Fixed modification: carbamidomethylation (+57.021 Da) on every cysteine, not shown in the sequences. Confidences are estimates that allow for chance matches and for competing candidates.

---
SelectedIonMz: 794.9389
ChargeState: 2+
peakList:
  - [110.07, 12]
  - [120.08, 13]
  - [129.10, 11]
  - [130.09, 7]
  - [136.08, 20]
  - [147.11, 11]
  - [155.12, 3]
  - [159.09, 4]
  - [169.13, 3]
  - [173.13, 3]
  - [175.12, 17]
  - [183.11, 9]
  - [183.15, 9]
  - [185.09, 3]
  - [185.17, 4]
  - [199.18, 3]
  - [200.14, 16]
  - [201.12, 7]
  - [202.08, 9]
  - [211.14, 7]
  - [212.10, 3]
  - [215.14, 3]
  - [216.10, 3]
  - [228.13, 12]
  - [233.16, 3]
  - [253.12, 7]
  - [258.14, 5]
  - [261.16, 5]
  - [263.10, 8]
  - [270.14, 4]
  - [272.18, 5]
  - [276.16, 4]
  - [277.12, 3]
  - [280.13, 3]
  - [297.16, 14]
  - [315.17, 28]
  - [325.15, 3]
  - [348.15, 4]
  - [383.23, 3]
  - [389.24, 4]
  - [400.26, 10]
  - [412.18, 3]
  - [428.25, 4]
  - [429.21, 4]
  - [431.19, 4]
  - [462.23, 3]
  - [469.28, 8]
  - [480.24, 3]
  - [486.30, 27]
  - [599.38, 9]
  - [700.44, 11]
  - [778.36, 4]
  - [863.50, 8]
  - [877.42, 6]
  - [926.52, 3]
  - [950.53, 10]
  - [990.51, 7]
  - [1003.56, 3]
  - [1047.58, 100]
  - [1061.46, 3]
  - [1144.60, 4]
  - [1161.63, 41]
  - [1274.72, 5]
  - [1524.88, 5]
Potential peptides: {"LSNINPSYTIPTLR": 0.50, "LSNLNPSYTIPTLR": 0.50}
Observed mass: 1587.863 Da
Peak labels under the best match: 136.08 immonium Y; 173.13 a(2); 175.12 y(1); 183.11 b(2)-18; 183.15 int IP-28; 185.09 int PS; 200.14 int NI-28; 201.12 b(2); 202.08 int SN; 211.14 int IP; 212.10 int NP; 215.14 int TI; 228.13 int NI; 297.16 b(3)-18; 315.17 b(3); 400.26 a(4); 428.25 b(4); 429.21 int SNIN; 469.28 y(4)-17; 486.30 y(4); 599.38 y(5); 700.44 y(6); 863.50 y(7); 950.53 y(8); 1047.58 y(9); 1144.60 y(10)-17; 1161.63 y(10); 1274.72 y(11)

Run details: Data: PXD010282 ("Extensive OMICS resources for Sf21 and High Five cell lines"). Organisms in this study: Spodoptera frugiperda and Trichoplusia ni. The sample: strain: Sf21; material: cells; extract: tryptic peptides, high pH reversed-phase prefractionated; method: MaxQuant Andromeda peak list, HCD FTMS. Protease used: trypsin. Multiply charged fragments may be listed at their singly charged m/z, since the data were charge-deconvoluted.